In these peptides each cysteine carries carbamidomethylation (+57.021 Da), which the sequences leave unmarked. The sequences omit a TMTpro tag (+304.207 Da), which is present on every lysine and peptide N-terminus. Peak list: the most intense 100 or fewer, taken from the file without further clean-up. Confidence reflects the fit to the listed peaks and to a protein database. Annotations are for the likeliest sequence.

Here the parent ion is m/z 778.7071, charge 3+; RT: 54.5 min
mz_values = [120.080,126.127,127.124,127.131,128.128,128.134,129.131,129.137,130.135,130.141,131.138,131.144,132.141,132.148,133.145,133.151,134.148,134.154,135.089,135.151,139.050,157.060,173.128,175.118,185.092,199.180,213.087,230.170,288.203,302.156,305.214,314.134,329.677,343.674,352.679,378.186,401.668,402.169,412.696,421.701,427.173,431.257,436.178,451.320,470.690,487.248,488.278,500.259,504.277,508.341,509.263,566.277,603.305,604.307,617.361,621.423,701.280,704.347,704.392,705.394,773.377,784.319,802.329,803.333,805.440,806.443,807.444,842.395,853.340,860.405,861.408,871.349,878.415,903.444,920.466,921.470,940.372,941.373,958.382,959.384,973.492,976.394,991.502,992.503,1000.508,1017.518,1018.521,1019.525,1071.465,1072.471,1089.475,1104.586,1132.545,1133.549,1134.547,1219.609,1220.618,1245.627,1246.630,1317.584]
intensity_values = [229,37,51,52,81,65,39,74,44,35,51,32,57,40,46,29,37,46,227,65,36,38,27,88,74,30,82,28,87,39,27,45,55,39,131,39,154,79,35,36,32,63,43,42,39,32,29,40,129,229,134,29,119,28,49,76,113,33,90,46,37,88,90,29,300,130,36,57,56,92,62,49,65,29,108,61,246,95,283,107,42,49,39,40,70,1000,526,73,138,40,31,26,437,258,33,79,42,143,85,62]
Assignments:
1017.518,y9
1018.521,y9 isotope
1132.545,y10
805.440,y7
958.382,b7-H2O
1133.549,y10 isotope
1245.627,y11
1071.465,b8-H2O
509.263,y9++
806.443,y7 isotope
504.277,y4
603.305,b4-H3PO4
701.280,b4
920.466,y8
959.384,b7-H2O isotope
704.392,y6
802.329,b5
175.118,y1
784.319,b5-H2O
288.203,y2
1246.630,y11 isotope
213.087,int DP
128.128,reporter
1219.609,b10-H3PO4
185.092,int DP-CO
129.137,reporter
1019.525,y9 2nd isotope
128.134,reporter
135.151,reporter
878.415,b7-H3PO4
431.257,b2-H3PO4
1317.584,b10
921.470,y8 isotope
132.141,reporter
127.131,reporter
127.124,reporter
131.138,reporter
617.361,y5
976.394,b7
871.349,b6-H2O
133.145,reporter
134.154,reporter
705.394,y6 isotope
314.134,int PDT
130.135,reporter
1220.618,b10-H3PO4 isotope
132.148,reporter
992.503,b8-H3PO4 isotope
1072.471,b8-H2O isotope
500.259,y9-H2O++
129.131,reporter
991.502,b8-H3PO4
126.127,reporter
134.148,reporter
807.444,y7 2nd isotope
130.141,reporter
704.347,b5-H3PO4
1134.547,y10 2nd isotope
131.144,reporter
487.248,y4-NH3
1089.475,b8
903.444,y17++
488.278,b3-H3PO4
803.333,b5 isotope
133.151,reporter
604.307,b4-H3PO4 isotope
305.214,tag ion
1104.586,b9-H3PO4
Putative peptide: GS[Phospho]GDTSSLIDPDTSLSELR (confident)
Chemical formula: C87[13C]7H158N23[15N]2O41P | Monoisotopic mass: 2333.0960 Da | Error: +1.5 ppm | Backbone bonds with an ion: 14 of 18 | Source protein: Leucine-rich repeat flightless-interacting protein 2 (LRRFIP2, Q9Y608) | Location: 327-345 | Species: Homo sapiens

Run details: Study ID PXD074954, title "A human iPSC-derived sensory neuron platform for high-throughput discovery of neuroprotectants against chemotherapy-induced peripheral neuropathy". The sample was obtained from Homo sapiens. Experimental condition: run type: fraction series; extract: Fe-NTA phosphopeptide enrichment; fraction: 7. Peptides were generated by digestion with trypsin. Which instrument and fragmentation? Orbitrap Ascend and HCD.